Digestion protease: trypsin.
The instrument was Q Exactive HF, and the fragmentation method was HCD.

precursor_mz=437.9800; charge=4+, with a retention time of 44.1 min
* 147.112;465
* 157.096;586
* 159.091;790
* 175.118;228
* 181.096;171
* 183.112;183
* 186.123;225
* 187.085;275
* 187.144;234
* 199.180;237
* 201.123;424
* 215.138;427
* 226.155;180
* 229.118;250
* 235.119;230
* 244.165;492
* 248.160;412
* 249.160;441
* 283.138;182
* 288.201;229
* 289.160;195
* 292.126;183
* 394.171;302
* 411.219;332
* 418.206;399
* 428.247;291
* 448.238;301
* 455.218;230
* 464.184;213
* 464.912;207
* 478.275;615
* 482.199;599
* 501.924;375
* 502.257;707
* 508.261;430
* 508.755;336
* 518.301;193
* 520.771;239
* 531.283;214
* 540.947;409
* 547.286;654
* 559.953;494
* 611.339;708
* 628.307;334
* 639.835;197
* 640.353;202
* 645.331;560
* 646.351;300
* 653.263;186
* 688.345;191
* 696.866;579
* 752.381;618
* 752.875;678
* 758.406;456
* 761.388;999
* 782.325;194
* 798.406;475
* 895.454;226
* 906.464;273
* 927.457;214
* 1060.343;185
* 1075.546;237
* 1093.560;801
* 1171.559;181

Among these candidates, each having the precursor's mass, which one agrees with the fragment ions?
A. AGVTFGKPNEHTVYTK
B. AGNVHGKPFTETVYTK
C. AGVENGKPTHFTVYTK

Option C, AGVENGKPTHFTVYTK. b and y ions with a match: 8 for A, 6 for B and 15 for C.

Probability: 0.99
Marked peaks: 147.112 (y1 +K); 248.160 (y2 +T); 411.219 (y3 +Y); 611.339 (y5 +TV); 758.406 (y6 +F); 895.454 (y7 +H); 448.238 (y7^2); 1093.560 (y9 +PT); 547.286 (y9^2); 639.835 (y11^2 +GK); 696.866 (y12^2 +N); 464.912 (y12^3); 761.388 (y13^2 +E); 540.947 (y14^3 +V); 559.953 (y15^3 +G); 1075.546 (y9-H2O); 688.345 (y12-NH3^2); 752.381 (y13-H2O^2); 752.875 (y13-NH3^2)
Looks chimeric with: HGESAWNLENR, charge 3, m/z 438.21; its peaks: 175.118 (y1); 289.160 (y2); 418.206 (y3); 482.199 (b5); 531.283 (y4); 645.331 (y5)